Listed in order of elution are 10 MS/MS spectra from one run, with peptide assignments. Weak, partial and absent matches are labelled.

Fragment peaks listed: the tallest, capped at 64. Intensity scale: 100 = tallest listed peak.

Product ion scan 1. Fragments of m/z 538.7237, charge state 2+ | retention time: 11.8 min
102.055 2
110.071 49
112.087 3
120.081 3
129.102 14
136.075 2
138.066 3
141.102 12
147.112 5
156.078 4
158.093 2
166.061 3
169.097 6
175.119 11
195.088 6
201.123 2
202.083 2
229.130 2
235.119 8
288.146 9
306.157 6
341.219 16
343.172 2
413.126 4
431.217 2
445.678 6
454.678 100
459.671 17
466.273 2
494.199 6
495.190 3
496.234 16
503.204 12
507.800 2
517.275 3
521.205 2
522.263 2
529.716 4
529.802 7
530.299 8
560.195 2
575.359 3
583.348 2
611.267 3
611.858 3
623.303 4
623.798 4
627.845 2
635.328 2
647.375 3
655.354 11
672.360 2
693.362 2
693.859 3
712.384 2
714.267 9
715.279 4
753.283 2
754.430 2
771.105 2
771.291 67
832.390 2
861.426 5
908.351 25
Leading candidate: APHGCDFC[+71.0371]R [moderate]
Ion assignments:
102.055 2 unassigned
110.071 49 H immonium
112.087 3 R-NH3 immonium
120.081 3 F immonium
129.102 14 unassigned
136.075 2 unassigned
138.066 3 unassigned
141.102 12 a2
147.112 5 unassigned
156.078 4 unassigned
158.093 2 y1-NH3
166.061 3 unassigned
169.097 6 b2
175.119 11 y1
195.088 6 internal HG
201.123 2 unassigned
202.083 2 unassigned
229.130 2 unassigned
235.119 8 internal PH
288.146 9 b3-H2O
306.157 6 b3
341.219 16 unassigned
343.172 2 unassigned
413.126 4 internal HGCD
431.217 2 unassigned
445.678 6 y7-H2O²⁺
454.678 100 y7²⁺
459.671 17 unassigned
466.273 2 unassigned
494.199 6 y8-H2O²⁺
495.190 3 unassigned
496.234 16 y3
503.204 12 y8²⁺
507.800 2 unassigned
517.275 3 unassigned
521.205 2 unassigned
522.263 2 unassigned
529.716 4 parent-H2O²⁺
529.802 7 unassigned
530.299 8 unassigned
560.195 2 unassigned
575.359 3 unassigned
583.348 2 unassigned
611.267 3 y4
611.858 3 unassigned
623.303 4 unassigned
623.798 4 unassigned
627.845 2 unassigned
635.328 2 unassigned
647.375 3 unassigned
655.354 11 unassigned
672.360 2 unassigned
693.362 2 unassigned
693.859 3 unassigned
712.384 2 unassigned
714.267 9 y5
715.279 4 unassigned
753.283 2 y6-H2O
754.430 2 unassigned
771.105 2 unassigned
771.291 67 y6
832.390 2 unassigned
861.426 5 unassigned
908.351 25 y7

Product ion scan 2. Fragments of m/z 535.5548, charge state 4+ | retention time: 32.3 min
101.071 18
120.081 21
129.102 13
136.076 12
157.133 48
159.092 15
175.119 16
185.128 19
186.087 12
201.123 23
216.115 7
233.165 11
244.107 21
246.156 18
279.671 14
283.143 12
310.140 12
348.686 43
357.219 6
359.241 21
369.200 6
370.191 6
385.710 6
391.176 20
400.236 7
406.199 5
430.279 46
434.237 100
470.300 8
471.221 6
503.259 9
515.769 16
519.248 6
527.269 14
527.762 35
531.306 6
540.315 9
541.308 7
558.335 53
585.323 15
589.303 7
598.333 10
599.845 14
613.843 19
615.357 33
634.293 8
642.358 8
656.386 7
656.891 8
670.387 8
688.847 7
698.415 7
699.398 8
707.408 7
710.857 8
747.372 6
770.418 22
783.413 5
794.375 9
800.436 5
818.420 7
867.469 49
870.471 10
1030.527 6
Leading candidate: KDLLDIN[-17.0265]GKVFIGQGQAIAR [moderate]
Ion assignments:
101.071 18 Q immonium
120.081 21 F immonium
129.102 13 unassigned
136.076 12 unassigned
157.133 48 unassigned
159.092 15 unassigned
175.119 16 y1
185.128 19 unassigned
186.087 12 unassigned
201.123 23 unassigned
216.115 7 unassigned
233.165 11 unassigned
244.107 21 unassigned
246.156 18 y2
279.671 14 y5²⁺
283.143 12 internal N[-17.0265]GK
310.140 12 unassigned
348.686 43 unassigned
357.219 6 b3
359.241 21 y3
369.200 6 unassigned
370.191 6 unassigned
385.710 6 unassigned
391.176 20 unassigned
400.236 7 unassigned
406.199 5 unassigned
430.279 46 y4
434.237 100 unassigned
470.300 8 b4
471.221 6 unassigned
503.259 9 unassigned
515.769 16 unassigned
519.248 6 unassigned
527.269 14 unassigned
527.762 35 unassigned
531.306 6 parent-NH3⁴⁺
540.315 9 b10²⁺
541.308 7 y5-NH3
558.335 53 y5
585.323 15 b5
589.303 7 unassigned
598.333 10 y6-NH3
599.845 14 unassigned
613.843 19 b11²⁺
615.357 33 y6
634.293 8 unassigned
642.358 8 unassigned
656.386 7 unassigned
656.891 8 unassigned
670.387 8 b12²⁺
688.847 7 unassigned
698.415 7 b6
699.398 8 unassigned
707.408 7 unassigned
710.857 8 unassigned
747.372 6 unassigned
770.418 22 unassigned
783.413 5 y8-NH3
794.375 9 unassigned
800.436 5 y8
818.420 7 unassigned
867.469 49 unassigned
870.471 10 unassigned
1030.527 6 unassigned

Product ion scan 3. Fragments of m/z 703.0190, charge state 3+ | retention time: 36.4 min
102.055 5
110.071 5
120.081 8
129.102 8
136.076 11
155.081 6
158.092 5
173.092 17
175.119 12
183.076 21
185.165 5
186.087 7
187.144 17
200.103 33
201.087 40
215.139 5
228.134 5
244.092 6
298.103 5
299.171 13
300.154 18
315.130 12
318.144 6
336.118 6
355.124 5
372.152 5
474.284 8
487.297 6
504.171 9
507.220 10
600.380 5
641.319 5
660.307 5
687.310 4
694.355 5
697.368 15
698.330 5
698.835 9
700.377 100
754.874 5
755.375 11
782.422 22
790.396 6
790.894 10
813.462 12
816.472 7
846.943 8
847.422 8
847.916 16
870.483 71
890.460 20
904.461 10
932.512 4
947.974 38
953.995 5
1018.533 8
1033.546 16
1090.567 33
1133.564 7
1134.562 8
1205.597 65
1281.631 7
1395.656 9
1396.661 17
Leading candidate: AEVLN[+0.9840]AIDFDSDLCISRPK [strong]
Ion assignments:
102.055 5 E immonium
110.071 5 unassigned
120.081 8 F immonium
129.102 8 y1-H2O
136.076 11 unassigned
155.081 6 unassigned
158.092 5 unassigned
173.092 17 a2
175.119 12 unassigned
183.076 21 b2-H2O
185.165 5 unassigned
186.087 7 unassigned
187.144 17 unassigned
200.103 33 unassigned
201.087 40 b2
215.139 5 unassigned
228.134 5 unassigned
244.092 6 unassigned
298.103 5 unassigned
299.171 13 unassigned
300.154 18 b3
315.130 12 unassigned
318.144 6 unassigned
336.118 6 unassigned
355.124 5 unassigned
372.152 5 unassigned
474.284 8 unassigned
487.297 6 y4
504.171 9 unassigned
507.220 10 unassigned
600.380 5 y5
641.319 5 unassigned
660.307 5 unassigned
687.310 4 unassigned
694.355 5 unassigned
697.368 15 unassigned
698.330 5 y12²⁺
698.835 9 unassigned
700.377 100 unassigned
754.874 5 y13²⁺
755.375 11 unassigned
782.422 22 unassigned
790.396 6 y14²⁺
790.894 10 y14²⁺+i
813.462 12 unassigned
816.472 7 y7
846.943 8 unassigned
847.422 8 unassigned
847.916 16 y15²⁺
870.483 71 unassigned
890.460 20 unassigned
904.461 10 y16²⁺
932.512 4 unassigned
947.974 38 unassigned
953.995 5 y17²⁺
1018.533 8 y9
1033.546 16 unassigned
1090.567 33 unassigned
1133.564 7 y10
1134.562 8 y10+i
1205.597 65 unassigned
1281.631 7 unassigned
1395.656 9 y12
1396.661 17 unassigned

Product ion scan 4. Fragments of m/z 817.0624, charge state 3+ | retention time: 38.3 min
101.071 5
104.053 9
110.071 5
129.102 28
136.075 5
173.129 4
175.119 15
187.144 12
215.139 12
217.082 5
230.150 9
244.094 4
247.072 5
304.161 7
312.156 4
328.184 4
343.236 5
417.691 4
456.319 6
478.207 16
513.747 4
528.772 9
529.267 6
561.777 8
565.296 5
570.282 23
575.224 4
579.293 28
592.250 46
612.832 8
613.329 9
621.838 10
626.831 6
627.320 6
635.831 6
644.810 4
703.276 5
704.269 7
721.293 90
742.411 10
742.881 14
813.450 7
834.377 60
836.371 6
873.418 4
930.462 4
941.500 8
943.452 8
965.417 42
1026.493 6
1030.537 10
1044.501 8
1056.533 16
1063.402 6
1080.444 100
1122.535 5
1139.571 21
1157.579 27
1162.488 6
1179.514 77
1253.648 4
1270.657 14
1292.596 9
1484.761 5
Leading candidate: ITKLNGDAQDTIVDMLENC[+71.0371]ER [strong]
Ion assignments:
101.071 5 Q immonium
104.053 9 M immonium
110.071 5 unassigned
129.102 28 unassigned
136.075 5 unassigned
173.129 4 unassigned
175.119 15 y1
187.144 12 a2
215.139 12 b2
217.082 5 internal DT
230.150 9 internal TK
244.094 4 internal QD
247.072 5 internal DM
304.161 7 y2
312.156 4 unassigned
328.184 4 internal IVD
343.236 5 b3
417.691 4 y6²⁺
456.319 6 b4
478.207 16 y3
513.747 4 unassigned
528.772 9 b10²⁺
529.267 6 unassigned
561.777 8 unassigned
565.296 5 unassigned
570.282 23 b11-H2O²⁺
575.224 4 y4-NH3
579.293 28 b11²⁺
592.250 46 y4
612.832 8 unassigned
613.329 9 unassigned
621.838 10 unassigned
626.831 6 b12-H2O²⁺
627.320 6 b12-NH3²⁺
635.831 6 b12²⁺
644.810 4 unassigned
703.276 5 y5-H2O
704.269 7 y5-NH3
721.293 90 y5
742.411 10 b7
742.881 14 b14²⁺
813.450 7 b8
834.377 60 y6
836.371 6 unassigned
873.418 4 unassigned
930.462 4 unassigned
941.500 8 b9
943.452 8 unassigned
965.417 42 y7
1026.493 6 unassigned
1030.537 10 unassigned
1044.501 8 unassigned
1056.533 16 b10
1063.402 6 unassigned
1080.444 100 y8
1122.535 5 unassigned
1139.571 21 b11-H2O
1157.579 27 b11
1162.488 6 y9-NH3
1179.514 77 y9
1253.648 4 b12-NH3
1270.657 14 b12
1292.596 9 y10
1484.761 5 b14

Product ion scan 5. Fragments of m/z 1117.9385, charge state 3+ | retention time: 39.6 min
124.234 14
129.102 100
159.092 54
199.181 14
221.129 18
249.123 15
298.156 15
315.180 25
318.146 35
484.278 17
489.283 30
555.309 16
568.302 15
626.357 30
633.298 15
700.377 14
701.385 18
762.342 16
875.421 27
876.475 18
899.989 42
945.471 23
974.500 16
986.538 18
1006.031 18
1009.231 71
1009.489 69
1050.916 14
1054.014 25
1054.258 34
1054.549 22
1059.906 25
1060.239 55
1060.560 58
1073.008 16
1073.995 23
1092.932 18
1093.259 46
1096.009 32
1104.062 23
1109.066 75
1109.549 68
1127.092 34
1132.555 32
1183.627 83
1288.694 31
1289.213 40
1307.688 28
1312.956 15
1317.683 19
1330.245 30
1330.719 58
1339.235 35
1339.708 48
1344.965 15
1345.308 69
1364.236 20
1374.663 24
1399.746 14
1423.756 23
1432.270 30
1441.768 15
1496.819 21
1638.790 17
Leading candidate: LLEQAALSC[+71.0371]PVKHSLHPDIEIPITWKWVG [very weak]
Ion assignments:
124.234 14 unassigned
129.102 100 unassigned
159.092 54 W immonium
199.181 14 a2
221.129 18 unassigned
249.123 15 unassigned
298.156 15 unassigned
315.180 25 unassigned
318.146 35 unassigned
484.278 17 b4
489.283 30 y4
555.309 16 b5
568.302 15 internal PDIEI
626.357 30 b6
633.298 15 unassigned
700.377 14 unassigned
701.385 18 unassigned
762.342 16 unassigned
875.421 27 unassigned
876.475 18 unassigned
899.989 42 b16²⁺
945.471 23 unassigned
974.500 16 unassigned
986.538 18 y8
1006.031 18 b18²⁺
1009.231 71 unassigned
1009.489 69 unassigned
1050.916 14 unassigned
1054.014 25 unassigned
1054.258 34 unassigned
1054.549 22 unassigned
1059.906 25 unassigned
1060.239 55 unassigned
1060.560 58 unassigned
1073.008 16 unassigned
1073.995 23 unassigned
1092.932 18 unassigned
1093.259 46 unassigned
1096.009 32 unassigned
1104.062 23 unassigned
1109.066 75 unassigned
1109.549 68 unassigned
1127.092 34 b20²⁺
1132.555 32 unassigned
1183.627 83 b21²⁺
1288.694 31 b23²⁺
1289.213 40 unassigned
1307.688 28 b12-NH3
1312.956 15 unassigned
1317.683 19 unassigned
1330.245 30 unassigned
1330.719 58 b24-NH3²⁺
1339.235 35 b24²⁺
1339.708 48 unassigned
1344.965 15 unassigned
1345.308 69 unassigned
1364.236 20 unassigned
1374.663 24 unassigned
1399.746 14 unassigned
1423.756 23 b25-NH3²⁺
1432.270 30 b25²⁺
1441.768 15 unassigned
1496.819 21 unassigned
1638.790 17 unassigned

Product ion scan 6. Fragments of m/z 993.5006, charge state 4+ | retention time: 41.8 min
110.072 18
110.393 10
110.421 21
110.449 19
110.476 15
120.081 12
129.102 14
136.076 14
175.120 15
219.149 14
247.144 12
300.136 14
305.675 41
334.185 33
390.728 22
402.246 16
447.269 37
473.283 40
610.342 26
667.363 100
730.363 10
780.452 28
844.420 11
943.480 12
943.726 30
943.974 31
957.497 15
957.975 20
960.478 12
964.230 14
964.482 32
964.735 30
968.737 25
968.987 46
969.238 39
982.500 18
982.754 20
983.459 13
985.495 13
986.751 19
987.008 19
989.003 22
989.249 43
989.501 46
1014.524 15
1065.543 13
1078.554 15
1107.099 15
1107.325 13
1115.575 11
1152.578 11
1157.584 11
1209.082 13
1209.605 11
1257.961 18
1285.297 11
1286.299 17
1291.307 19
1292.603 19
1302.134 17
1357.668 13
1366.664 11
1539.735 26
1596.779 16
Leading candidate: unassigned

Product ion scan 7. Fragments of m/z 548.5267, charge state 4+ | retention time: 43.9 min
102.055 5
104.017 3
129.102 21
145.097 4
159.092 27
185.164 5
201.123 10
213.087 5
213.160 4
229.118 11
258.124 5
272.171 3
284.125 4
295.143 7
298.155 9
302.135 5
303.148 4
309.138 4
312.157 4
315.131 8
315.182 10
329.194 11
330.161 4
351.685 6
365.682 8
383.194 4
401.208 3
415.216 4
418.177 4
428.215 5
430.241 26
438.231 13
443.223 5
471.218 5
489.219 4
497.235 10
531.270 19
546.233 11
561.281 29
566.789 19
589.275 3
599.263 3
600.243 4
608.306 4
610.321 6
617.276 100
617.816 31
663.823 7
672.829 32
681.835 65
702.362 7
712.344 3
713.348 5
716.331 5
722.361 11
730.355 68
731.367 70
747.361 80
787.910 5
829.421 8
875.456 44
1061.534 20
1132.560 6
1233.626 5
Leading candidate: C[+71.0371]KDAGAIVETAWKWMTGPR [moderate]
Ion assignments:
102.055 5 E immonium
104.017 3 unassigned
129.102 21 unassigned
145.097 4 unassigned
159.092 27 W immonium
185.164 5 internal IV-CO
201.123 10 internal VE-CO
213.087 5 unassigned
213.160 4 internal IV
229.118 11 internal VE
258.124 5 internal AW
272.171 3 y2
284.125 4 internal ETA-H2O
295.143 7 unassigned
298.155 9 unassigned
302.135 5 internal ETA
303.148 4 b2
309.138 4 b6²⁺
312.157 4 unassigned
315.131 8 internal DAGA
315.182 10 internal WK
329.194 11 y3
330.161 4 unassigned
351.685 6 unassigned
365.682 8 b7²⁺
383.194 4 unassigned
401.208 3 unassigned
415.216 4 b8²⁺
418.177 4 b3
428.215 5 unassigned
430.241 26 y4
438.231 13 y7²⁺
443.223 5 unassigned
471.218 5 b9-NH3²⁺
489.219 4 unassigned
497.235 10 unassigned
531.270 19 y8²⁺
546.233 11 b5
561.281 29 y5
566.789 19 y9²⁺
589.275 3 a6
599.263 3 b6-H2O
600.243 4 b6-NH3
608.306 4 y10-H2O²⁺
610.321 6 unassigned
617.276 100 b6
617.816 31 unassigned
663.823 7 unassigned
672.829 32 y11-H2O²⁺
681.835 65 y11²⁺
702.362 7 a7
712.344 3 b7-H2O
713.348 5 unassigned
716.331 5 unassigned
722.361 11 y12-H2O²⁺
730.355 68 b7
731.367 70 y12²⁺
747.361 80 y6
787.910 5 y13²⁺
829.421 8 b8
875.456 44 y7
1061.534 20 y8
1132.560 6 unassigned
1233.626 5 y10

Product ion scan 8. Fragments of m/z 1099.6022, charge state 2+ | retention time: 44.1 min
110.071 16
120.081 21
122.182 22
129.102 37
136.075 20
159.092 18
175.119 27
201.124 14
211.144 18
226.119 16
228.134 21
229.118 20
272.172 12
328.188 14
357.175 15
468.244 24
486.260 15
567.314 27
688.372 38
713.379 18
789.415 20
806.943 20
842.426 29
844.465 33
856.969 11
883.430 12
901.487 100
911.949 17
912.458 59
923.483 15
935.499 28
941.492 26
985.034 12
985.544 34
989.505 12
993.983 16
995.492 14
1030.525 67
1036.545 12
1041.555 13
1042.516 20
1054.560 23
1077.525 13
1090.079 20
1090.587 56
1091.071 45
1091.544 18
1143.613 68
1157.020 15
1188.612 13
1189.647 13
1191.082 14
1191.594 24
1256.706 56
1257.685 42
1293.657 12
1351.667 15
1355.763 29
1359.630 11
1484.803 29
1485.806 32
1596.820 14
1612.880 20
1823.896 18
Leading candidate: DLVGTVQEVLLEGPSKTNAAR selected as M+1 [very strong]
Ion assignments:
110.071 16 unassigned
120.081 21 unassigned
122.182 22 unassigned
129.102 37 unassigned
136.075 20 unassigned
159.092 18 unassigned
175.119 27 y1
201.124 14 a2
211.144 18 unassigned
226.119 16 unassigned
228.134 21 internal VQ
229.118 20 b2
272.172 12 unassigned
328.188 14 b3
357.175 15 internal VQE
468.244 24 b5-H2O
486.260 15 b5
567.314 27 b6-H2O
688.372 38 unassigned
713.379 18 b7
789.415 20 unassigned
806.943 20 y15²⁺
842.426 29 b8
844.465 33 y8
856.969 11 unassigned
883.430 12 unassigned
901.487 100 y9
911.949 17 unassigned
912.458 59 unassigned
923.483 15 b9-H2O
935.499 28 y18²⁺
941.492 26 b9
985.034 12 y19²⁺
985.544 34 y19²⁺+i
989.505 12 unassigned
993.983 16 unassigned
995.492 14 unassigned
1030.525 67 y10
1036.545 12 unassigned
1041.555 13 unassigned
1042.516 20 unassigned
1054.560 23 b10
1077.525 13 unassigned
1090.079 20 parent-H2O²⁺
1090.587 56 parent-NH3²⁺
1091.071 45 unassigned
1091.544 18 unassigned
1143.613 68 y11
1157.020 15 unassigned
1188.612 13 unassigned
1189.647 13 unassigned
1191.082 14 unassigned
1191.594 24 unassigned
1256.706 56 y12
1257.685 42 unassigned
1293.657 12 unassigned
1351.667 15 unassigned
1355.763 29 y13
1359.630 11 unassigned
1484.803 29 y14
1485.806 32 y14+i
1596.820 14 unassigned
1612.880 20 y15
1823.896 18 unassigned

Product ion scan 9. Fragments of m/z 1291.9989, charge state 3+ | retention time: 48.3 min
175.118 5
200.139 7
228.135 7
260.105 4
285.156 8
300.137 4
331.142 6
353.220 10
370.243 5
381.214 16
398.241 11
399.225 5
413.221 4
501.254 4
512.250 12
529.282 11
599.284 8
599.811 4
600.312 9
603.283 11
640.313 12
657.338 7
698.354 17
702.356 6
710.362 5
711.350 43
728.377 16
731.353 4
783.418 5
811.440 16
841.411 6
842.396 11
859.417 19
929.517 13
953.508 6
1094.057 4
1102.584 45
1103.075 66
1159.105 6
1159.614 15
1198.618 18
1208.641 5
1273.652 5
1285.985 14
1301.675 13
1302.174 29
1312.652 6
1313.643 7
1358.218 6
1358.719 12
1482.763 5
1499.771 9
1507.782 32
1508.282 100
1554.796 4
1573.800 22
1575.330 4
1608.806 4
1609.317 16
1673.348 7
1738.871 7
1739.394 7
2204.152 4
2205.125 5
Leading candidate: QVGLMQAMPCVIGEVIPN[+0.9840]SPAALAGLNPGDKVVGANGER [moderate]; or QVGLMQAMPCVIGEVIPNSPAALAGLN[+0.9840]PGDKVVGANGER [very weak]
Localization is not certain.
Ion assignments under the best match:
175.118 5 y1
200.139 7 a2
228.135 7 b2
260.105 4 internal MQ
285.156 8 b3
300.137 4 internal AMP
331.142 6 internal MQA
353.220 10 internal PAAL
370.243 5 a4
381.214 16 b4-NH3
398.241 11 b4
399.225 5 internal VIGE
413.221 4 internal PCVI
501.254 4 unassigned
512.250 12 b5-NH3
529.282 11 b5
599.284 8 internal PCVIGE
599.811 4 y12²⁺
600.312 9 unassigned
603.283 11 y6
640.313 12 b6-NH3
657.338 7 b6
698.354 17 unassigned
702.356 6 y7
710.362 5 b7-H2O
711.350 43 b7-NH3
728.377 16 b7
731.353 4 unassigned
783.418 5 y8-H2O
811.440 16 unassigned
841.411 6 b8-H2O
842.396 11 b8-NH3
859.417 19 b8
929.517 13 y9
953.508 6 y20²⁺
1094.057 4 y23-H2O²⁺
1102.584 45 unassigned
1103.075 66 y23²⁺
1159.105 6 unassigned
1159.614 15 y24²⁺
1198.618 18 y12
1208.641 5 unassigned
1273.652 5 y26²⁺
1285.985 14 parent-H2O³⁺
1301.675 13 unassigned
1302.174 29 y27²⁺
1312.652 6 y13
1313.643 7 unassigned
1358.218 6 unassigned
1358.719 12 y28²⁺
1482.763 5 y15
1499.771 9 y31-NH3²⁺
1507.782 32 unassigned
1508.282 100 y31²⁺
1554.796 4 unassigned
1573.800 22 y32²⁺
1575.330 4 unassigned
1608.806 4 unassigned
1609.317 16 y33²⁺
1673.348 7 y34²⁺
1738.871 7 y35²⁺
1739.394 7 unassigned
2204.152 4 unassigned
2205.125 5 y23

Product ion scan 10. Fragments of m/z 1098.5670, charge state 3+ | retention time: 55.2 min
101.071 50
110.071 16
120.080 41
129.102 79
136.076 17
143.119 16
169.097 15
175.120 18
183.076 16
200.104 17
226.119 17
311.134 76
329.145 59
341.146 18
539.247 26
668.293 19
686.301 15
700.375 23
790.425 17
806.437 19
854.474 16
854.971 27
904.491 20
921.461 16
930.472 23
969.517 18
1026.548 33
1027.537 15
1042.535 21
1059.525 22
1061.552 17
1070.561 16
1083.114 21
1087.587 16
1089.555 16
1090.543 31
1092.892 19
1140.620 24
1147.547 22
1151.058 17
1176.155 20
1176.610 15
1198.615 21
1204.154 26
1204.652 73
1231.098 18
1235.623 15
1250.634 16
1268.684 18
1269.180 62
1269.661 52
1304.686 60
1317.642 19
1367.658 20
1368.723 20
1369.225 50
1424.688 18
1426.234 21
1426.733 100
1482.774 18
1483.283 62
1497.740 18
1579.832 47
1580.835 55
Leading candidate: EAQLDEAEGADILMVKPATLYLDVMAAMRK selected as M+1 [strong]
Ion assignments:
101.071 50 Q immonium
110.071 16 unassigned
120.080 41 unassigned
129.102 79 y1-H2O
136.076 17 Y immonium
143.119 16 unassigned
169.097 15 unassigned
175.120 18 unassigned
183.076 16 b2-H2O
200.104 17 unassigned
226.119 17 unassigned
311.134 76 b3-H2O
329.145 59 b3
341.146 18 unassigned
539.247 26 b5-H2O
668.293 19 b6-H2O
686.301 15 b6
700.375 23 unassigned
790.425 17 y14²⁺
806.437 19 y7
854.474 16 y15²⁺
854.971 27 y15²⁺+i
904.491 20 unassigned
921.461 16 y8
930.472 23 unassigned
969.517 18 y17²⁺
1026.548 33 unassigned
1027.537 15 unassigned
1042.535 21 unassigned
1059.525 22 unassigned
1061.552 17 unassigned
1070.561 16 unassigned
1083.114 21 unassigned
1087.587 16 unassigned
1089.555 16 unassigned
1090.543 31 unassigned
1092.892 19 unassigned
1140.620 24 unassigned
1147.547 22 unassigned
1151.058 17 unassigned
1176.155 20 unassigned
1176.610 15 unassigned
1198.615 21 unassigned
1204.154 26 y22²⁺
1204.652 73 y22²⁺+i
1231.098 18 unassigned
1235.623 15 b23-NH3²⁺
1250.634 16 unassigned
1268.684 18 y23²⁺
1269.180 62 y23²⁺+i
1269.661 52 unassigned
1304.686 60 unassigned
1317.642 19 unassigned
1367.658 20 unassigned
1368.723 20 y25²⁺
1369.225 50 y25²⁺+i
1424.688 18 unassigned
1426.234 21 y26²⁺
1426.733 100 y26²⁺+i
1482.774 18 y13
1483.283 62 unassigned
1497.740 18 unassigned
1579.832 47 y14
1580.835 55 y14+i

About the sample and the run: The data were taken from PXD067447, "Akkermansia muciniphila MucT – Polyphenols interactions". The biological material was derived from Akkermansia muciniphila ATCC BAA-835. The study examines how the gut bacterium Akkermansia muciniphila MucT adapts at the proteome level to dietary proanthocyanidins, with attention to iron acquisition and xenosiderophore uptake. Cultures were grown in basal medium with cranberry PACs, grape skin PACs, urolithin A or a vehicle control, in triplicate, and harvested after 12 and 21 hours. Proteins were digested with trypsin. Acquisition: HCD on Orbitrap Exploris 480.